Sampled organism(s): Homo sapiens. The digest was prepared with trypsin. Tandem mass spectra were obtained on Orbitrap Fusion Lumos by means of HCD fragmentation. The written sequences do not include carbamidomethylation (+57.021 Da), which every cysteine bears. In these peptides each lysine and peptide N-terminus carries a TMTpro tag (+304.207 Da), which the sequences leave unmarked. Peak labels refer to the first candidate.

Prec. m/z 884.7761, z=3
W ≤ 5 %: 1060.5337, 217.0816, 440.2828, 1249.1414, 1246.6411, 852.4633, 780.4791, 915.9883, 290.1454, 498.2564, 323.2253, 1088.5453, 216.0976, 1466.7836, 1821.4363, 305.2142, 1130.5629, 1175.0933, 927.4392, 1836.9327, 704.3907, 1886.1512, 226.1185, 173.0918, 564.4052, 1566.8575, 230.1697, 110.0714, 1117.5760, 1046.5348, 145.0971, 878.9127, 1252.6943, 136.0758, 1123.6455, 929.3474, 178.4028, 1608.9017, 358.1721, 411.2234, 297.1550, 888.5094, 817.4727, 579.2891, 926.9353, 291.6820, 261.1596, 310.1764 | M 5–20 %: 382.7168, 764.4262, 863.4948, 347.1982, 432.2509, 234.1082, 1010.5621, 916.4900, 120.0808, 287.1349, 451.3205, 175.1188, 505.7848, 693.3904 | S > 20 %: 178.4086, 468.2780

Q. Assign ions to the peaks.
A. 110.07 immonium H, 120.08 immonium F, 136.08 immonium Y, 216.10 y2-H2O, 217.08 y2-NH3, 234.11 y2, 287.13 y3-H2O, 297.16 internal PQA, 305.21 tag ion, 358.17 y4-H2O, 440.28 a1, 468.28 b1, 693.39 b3, 764.43 b4, 863.49 b5, 915.99 b13++, 916.49 b13++ iso1, 1010.56 b6, 1088.55 b16++, 1123.65 b7, 1130.56 b17-NH3++, 1252.69 b8, 1466.78 b10

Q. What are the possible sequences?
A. YPQAVFLEVDVHQCQGTAATN
ID confidence: very strong

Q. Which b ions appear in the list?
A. b1, b3, b4, b5, b6, b7, b8, b10, b13 and b16.

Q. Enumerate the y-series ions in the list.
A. y2.

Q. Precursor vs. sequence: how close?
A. Calculation gives m/z 884.7731, hence an error of +3.4 ppm.